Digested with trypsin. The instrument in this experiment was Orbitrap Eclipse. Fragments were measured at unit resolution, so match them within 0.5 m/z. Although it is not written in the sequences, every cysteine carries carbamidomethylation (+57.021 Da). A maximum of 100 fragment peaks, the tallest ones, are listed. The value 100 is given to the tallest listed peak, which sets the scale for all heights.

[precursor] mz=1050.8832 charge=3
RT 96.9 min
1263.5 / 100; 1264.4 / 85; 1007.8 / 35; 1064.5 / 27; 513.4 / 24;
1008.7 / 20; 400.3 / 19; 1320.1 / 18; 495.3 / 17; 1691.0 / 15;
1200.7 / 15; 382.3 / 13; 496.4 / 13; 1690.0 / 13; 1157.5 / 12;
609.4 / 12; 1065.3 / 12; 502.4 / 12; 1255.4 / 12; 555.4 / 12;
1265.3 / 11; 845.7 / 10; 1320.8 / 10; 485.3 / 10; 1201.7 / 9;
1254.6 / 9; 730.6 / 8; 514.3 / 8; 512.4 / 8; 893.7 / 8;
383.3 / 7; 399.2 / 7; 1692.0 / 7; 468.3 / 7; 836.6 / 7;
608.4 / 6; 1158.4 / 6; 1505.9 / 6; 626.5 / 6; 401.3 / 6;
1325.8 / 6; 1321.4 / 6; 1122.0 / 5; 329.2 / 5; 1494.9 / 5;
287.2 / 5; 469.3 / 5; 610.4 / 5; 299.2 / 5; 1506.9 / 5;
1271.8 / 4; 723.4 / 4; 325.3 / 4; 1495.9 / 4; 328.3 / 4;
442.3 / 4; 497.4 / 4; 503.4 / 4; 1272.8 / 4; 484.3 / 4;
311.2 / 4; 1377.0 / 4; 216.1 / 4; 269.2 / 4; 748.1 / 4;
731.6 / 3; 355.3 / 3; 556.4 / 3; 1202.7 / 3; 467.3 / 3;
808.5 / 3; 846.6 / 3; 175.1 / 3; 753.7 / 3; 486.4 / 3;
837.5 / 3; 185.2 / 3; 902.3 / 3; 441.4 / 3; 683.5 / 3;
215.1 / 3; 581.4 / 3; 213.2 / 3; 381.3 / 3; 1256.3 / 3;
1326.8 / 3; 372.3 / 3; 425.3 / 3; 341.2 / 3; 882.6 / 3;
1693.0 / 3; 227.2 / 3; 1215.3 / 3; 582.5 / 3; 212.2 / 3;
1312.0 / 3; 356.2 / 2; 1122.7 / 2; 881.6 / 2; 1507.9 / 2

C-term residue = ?
R, arginine.

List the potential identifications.
IANTLIPDADLPNLPSPHAPEEDLDLTLR (confidence 0.99)

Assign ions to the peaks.
175.1 is y(1), 502.4 is y(4), 730.6 is y(6), 1200.7 is y(10), 1271.8 is y(11), 1505.9 is y(13), 1690.0 is y(15), 845.7 is y(15)^2+, 902.3 is y(16)^2+, 1007.8 is y(18)^2+, 1064.5 is y(19)^2+, 1157.5 is y(21)^2+, 1263.5 is y(23)^2+, 1320.1 is y(24)^2+, 185.2 is b(2), 299.2 is b(3), 400.3 is b(4), 513.4 is b(5), 626.5 is b(6), 723.4 is b(7), 382.3 is b(4)-H2O, 495.3 is b(5)-H2O, 608.4 is b(6)-H2O, 609.4 is b(6)-NH3, 881.6 is a(9), 1320.8 is a(13), 485.3 is y(4)-NH3 or a(5), 401.3 is b(4) isotope, 503.4 is y(4) isotope, 514.3 is b(5) isotope, 610.4 is b(6)-NH3 isotope, 1201.7 is y(10) isotope, 1272.8 is y(11) isotope, 1506.9 is y(13) isotope, 1691.0 is y(15) isotope

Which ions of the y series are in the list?
y1, y4, y6, y10, y11, y13, y15, y16, y18, y19, y21, y23 and y24.

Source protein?
Uncharacterized protein (TGME49_291880, S8EXB5), residues 306 to 334.

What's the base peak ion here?
The peak at m/z 1263.5 is y(23)^2+: the last 23 residues (PDADLPNLPSPHAPEEDLDLTLR), charge 2+.

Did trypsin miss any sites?
Zero missed sites.